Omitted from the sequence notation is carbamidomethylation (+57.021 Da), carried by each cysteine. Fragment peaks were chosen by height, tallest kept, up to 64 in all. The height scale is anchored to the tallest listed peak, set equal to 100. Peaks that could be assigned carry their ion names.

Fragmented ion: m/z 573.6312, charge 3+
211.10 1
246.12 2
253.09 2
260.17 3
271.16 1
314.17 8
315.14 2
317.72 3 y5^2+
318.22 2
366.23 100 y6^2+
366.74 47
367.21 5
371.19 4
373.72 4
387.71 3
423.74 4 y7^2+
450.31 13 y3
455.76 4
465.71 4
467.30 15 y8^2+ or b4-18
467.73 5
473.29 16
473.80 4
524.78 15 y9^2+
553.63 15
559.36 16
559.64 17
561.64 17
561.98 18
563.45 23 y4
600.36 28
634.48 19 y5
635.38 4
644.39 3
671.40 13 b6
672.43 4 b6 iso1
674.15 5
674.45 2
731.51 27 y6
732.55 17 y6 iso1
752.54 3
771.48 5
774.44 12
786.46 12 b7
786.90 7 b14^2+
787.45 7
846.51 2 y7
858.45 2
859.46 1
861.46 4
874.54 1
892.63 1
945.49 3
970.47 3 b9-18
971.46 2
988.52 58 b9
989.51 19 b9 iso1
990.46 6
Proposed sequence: LRSQADDSDPALFRK
P(correct): 99%
Mods: none | Formula: C73H119N23O25 | Error: -1.7 ppm | Explained intensity: 55% | Bonds covered: 8 of 14 | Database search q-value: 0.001 | Protein match: Uncharacterized protein (BAE27_03725, A0A1E7YPW4) | Protein's organism: Acidithiobacillus caldus | Observed mass: 1717.872 Da | Residues the ladder does not order: L1-D6, F13-R14

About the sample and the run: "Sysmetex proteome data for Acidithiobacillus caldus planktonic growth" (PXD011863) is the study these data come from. Source species: Acidithiobacillus caldus. Sample details: material: planktonic cells. Proteins were cut into peptides with trypsin. Mass spectrometer used: LTQ Orbitrap Elite. Low-resolution MS/MS; allow 0.5 m/z on fragment masses.